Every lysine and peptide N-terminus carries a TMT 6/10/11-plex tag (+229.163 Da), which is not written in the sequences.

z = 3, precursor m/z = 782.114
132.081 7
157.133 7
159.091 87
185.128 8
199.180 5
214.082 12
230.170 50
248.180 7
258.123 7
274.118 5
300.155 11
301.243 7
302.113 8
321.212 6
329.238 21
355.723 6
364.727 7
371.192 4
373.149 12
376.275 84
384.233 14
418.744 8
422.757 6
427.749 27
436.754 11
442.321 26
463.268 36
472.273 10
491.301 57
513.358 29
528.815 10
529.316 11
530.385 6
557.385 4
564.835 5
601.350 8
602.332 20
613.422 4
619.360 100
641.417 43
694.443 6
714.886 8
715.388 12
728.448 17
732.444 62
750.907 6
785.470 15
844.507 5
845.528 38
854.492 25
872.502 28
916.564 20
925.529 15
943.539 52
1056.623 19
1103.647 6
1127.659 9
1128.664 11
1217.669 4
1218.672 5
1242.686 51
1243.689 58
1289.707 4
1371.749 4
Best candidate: VIAQSGSALADWALIQDK
Reliability: very strong
Modified residues: only the fixed ones
Molecular formula: C100[13C]8H176N24[15N]2O31
Monoisotopic mass: 2343.3204 Da
Share of listed intensity explained: 81%
Bond coverage: 17 of 17
Measured neutral mass: 2343.320 Da
Labelled peaks:
| m/z | ion |
|---|---|
| 157.133 | internal IA-CO |
| 159.091 | Imm-W |
| 185.128 | internal IA |
| 230.170 | whole tag |
| 258.123 | internal WA |
| 274.118 | internal DW-CO |
| 300.155 | internal LAD |
| 301.243 | a1 |
| 302.113 | internal DW |
| 329.238 | b1 |
| 371.192 | internal ALAD |
| 373.149 | internal ADW |
| 376.275 | y1 |
| 442.321 | b2 |
| 491.301 | y2 |
| 513.358 | b3 |
| 601.350 | y3-H2O |
| 602.332 | y3-NH3 |
| 613.422 | a4 |
| 619.360 | y3 |
| 641.417 | b4 |
| 728.448 | b5 |
| 732.444 | y4 |
| 785.470 | b6 |
| 844.507 | a7 |
| 845.528 | y5 |
| 854.492 | b7-H2O |
| 872.502 | b7 |
| 916.564 | y6 |
| 925.529 | b8-H2O |
| 943.539 | b8 |
| 1056.623 | b9 |
| 1127.659 | b10 |
| 1128.664 | b10 isotope |
| 1217.669 | y8 |
| 1218.672 | y8 isotope |
| 1242.686 | b11 |
| 1243.689 | b11 isotope |

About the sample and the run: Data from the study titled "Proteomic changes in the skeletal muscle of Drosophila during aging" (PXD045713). Material from Drosophila melanogaster was analysed. Experimental condition: run type: fraction series; strain: w1118; material: thorax (skeletal muscle), male; mixed conditions: age 1 week and 8 weeks; fraction: 3. Proteins were subjected to digestion with trypsin. Acquisition details: instrument Orbitrap Fusion, fragmentation HCD.